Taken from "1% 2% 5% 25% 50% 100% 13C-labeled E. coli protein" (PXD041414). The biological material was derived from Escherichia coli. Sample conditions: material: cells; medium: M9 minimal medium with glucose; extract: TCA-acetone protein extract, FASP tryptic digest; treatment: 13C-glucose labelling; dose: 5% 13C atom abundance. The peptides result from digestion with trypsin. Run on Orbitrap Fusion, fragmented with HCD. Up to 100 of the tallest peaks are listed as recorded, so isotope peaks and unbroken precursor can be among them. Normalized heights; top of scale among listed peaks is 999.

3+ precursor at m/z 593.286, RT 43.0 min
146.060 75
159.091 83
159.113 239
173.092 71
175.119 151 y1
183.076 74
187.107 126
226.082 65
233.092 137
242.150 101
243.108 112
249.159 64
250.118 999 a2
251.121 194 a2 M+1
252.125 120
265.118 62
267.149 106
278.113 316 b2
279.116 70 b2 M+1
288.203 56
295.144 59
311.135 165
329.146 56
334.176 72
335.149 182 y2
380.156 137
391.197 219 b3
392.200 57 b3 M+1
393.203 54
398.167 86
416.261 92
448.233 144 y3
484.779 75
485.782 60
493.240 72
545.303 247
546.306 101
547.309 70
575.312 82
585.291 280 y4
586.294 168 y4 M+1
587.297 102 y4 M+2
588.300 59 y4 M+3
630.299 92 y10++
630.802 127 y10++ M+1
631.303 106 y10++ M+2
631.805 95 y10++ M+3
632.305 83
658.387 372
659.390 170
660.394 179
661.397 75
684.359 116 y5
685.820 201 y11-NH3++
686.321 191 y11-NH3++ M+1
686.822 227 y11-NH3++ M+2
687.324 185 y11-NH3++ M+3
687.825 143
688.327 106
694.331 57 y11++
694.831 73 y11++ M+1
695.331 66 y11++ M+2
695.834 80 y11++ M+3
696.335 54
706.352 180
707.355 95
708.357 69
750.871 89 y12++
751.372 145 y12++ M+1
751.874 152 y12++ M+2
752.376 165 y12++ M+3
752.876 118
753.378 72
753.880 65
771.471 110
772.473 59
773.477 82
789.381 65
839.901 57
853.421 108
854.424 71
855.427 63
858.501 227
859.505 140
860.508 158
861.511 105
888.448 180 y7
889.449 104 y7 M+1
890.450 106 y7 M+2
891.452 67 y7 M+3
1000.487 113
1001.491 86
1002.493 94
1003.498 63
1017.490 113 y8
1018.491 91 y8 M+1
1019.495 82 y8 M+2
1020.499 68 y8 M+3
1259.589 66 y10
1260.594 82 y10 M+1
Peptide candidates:
- NYLQNQEGFVHIC(+57.02)R | confident, 99%
Mods: carbamidomethylation on C13
Explained intensity: 49%
Cleavages seen: 10 of 13
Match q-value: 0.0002
Species: Escherichia coli
Observed mass: 1776.836 Da
Probably mixed in: SVFFMSQAAAK, 2+, precursor 593.80. Ions: 187.107 b2 | 334.176 b3 | 575.312 y6 | 706.352 y7 | 853.421 y8 | 1000.487 y9